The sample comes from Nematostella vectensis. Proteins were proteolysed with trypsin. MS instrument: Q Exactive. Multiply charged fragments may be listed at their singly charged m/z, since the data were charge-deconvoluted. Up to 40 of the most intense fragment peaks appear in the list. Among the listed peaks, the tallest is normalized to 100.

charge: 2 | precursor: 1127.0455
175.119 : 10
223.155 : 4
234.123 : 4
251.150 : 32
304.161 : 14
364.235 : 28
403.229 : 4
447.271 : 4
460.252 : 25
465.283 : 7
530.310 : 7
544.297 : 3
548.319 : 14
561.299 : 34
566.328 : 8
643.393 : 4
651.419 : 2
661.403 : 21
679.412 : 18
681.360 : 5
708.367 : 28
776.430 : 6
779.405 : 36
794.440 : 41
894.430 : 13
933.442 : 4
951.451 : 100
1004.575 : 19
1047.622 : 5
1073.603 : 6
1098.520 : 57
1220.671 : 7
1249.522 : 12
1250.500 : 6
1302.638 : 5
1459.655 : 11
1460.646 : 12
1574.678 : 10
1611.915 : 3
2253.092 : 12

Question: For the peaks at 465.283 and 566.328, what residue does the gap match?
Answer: Between the peaks lies a gap of 101.045, matching threonine (T), for which the residue mass is 101.048.

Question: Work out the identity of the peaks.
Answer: y1 at 175.119, a2 at 223.155, b2 at 251.150, y2 at 304.161, b3 at 364.235, y3 at 403.229, b4-H2O at 447.271, y4 at 460.252, b4 at 465.283, b5-H2O at 548.319, y5 at 561.299, b5 at 566.328, a6 at 651.419, b6-H2O at 661.403, b6 at 679.412, y6 at 708.367, b7-H2O at 776.430, y7 at 779.405, b7 at 794.440, y8 at 894.430, y9-H2O at 933.442, y9 at 951.451, b9 at 1004.575, y10 at 1098.520, y11 at 1249.522, b11 at 1302.638, y13 at 1459.655, y13 M+1 at 1460.646, y14 at 1574.678, precursor at 2253.092

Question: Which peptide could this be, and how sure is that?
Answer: LHLTTIDPIC(triox)FGDAFTGVER
P(correct): 90%

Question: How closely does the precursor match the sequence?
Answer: The deviation from the calculated m/z of 1127.0464 is -0.8 ppm.

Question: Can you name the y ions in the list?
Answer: y1, y2, y3, y4, y5, y6, y7, y8, y9, y10, y11, y13 and y14.

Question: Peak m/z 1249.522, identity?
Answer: Assignment for m/z 1249.522: y11, i.e. the last 11 residues (CFGDAFTGVER), charge 1+.